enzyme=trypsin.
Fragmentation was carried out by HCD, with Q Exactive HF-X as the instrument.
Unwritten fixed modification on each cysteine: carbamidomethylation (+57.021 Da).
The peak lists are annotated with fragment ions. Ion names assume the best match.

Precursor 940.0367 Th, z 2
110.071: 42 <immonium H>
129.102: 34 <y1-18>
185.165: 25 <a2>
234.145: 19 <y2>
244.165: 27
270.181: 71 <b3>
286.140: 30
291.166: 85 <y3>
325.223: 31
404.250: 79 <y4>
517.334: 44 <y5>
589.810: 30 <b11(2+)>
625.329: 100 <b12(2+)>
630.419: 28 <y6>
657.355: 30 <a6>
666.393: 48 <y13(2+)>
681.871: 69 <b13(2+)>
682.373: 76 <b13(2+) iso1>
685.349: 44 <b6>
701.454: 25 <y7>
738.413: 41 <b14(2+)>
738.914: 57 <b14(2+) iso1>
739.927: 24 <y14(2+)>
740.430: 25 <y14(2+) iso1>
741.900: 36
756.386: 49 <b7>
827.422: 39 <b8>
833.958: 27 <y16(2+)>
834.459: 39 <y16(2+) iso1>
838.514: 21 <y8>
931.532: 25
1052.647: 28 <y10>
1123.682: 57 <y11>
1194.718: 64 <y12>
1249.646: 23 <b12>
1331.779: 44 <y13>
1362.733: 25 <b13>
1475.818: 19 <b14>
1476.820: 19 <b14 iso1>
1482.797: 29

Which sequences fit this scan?
VLGMFHAAITHALLLGSK, probability 99%

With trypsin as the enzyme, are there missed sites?
No site was missed.